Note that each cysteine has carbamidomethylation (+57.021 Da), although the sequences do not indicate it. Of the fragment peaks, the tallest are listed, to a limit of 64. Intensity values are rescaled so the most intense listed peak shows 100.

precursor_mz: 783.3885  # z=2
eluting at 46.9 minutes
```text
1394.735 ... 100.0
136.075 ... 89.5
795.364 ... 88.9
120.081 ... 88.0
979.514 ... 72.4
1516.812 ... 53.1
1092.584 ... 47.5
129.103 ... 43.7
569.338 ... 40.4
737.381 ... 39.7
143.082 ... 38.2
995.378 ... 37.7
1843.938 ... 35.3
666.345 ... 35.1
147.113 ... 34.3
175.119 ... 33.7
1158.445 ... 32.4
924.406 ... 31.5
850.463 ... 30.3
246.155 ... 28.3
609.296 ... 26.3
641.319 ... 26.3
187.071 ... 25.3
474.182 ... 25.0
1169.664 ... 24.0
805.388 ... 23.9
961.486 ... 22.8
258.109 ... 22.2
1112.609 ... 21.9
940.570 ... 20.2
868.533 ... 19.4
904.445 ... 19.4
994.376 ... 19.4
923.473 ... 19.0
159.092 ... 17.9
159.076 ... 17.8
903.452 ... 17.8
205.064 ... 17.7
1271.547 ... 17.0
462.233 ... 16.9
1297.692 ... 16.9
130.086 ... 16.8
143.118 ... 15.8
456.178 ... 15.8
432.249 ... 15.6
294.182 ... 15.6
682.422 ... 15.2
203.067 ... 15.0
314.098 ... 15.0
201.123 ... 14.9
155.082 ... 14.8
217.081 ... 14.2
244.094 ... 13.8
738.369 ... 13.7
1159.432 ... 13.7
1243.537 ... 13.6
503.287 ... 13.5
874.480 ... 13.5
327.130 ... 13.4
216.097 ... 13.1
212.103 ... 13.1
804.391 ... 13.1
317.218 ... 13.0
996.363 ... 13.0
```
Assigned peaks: 147.113 (y(1)); 317.218 (y(3)); 432.249 (y(4)); 503.287 (y(5)); 666.345 (y(6)); 737.381 (y(7)); 850.463 (y(8)); 979.514 (y(9)); 1092.584 (y(10)); 143.082 (b(2)); 258.109 (b(3)); 474.182 (b(5)); 129.103 (y(1)-H2O); 130.086 (y(1)-NH3); 201.123 (y(2)-NH3); 961.486 (y(9)-H2O); 327.130 (b(4)-H2O); 456.178 (b(5)-H2O); 136.075 (Imm-Y)
Top hit: AADSEIELAYADVAK, probability 99%
Modified residues: none
Molecular formula: C68H108N16O26
Precursor error: +0.2 ppm
Share of listed intensity explained: 34%
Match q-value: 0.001
Protein match: Chloride intracellular channel protein 5 (CLIC5, Q9NZA1)
Location: 391-405
Organism: Homo sapiens
Measured neutral mass: 1564.762 Da

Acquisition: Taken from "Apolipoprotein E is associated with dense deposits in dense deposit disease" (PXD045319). Origin (species): Homo sapiens. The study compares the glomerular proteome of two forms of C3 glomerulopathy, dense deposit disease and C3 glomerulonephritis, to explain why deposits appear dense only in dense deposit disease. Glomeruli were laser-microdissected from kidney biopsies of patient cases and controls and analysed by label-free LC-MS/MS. The digesting enzyme was trypsin.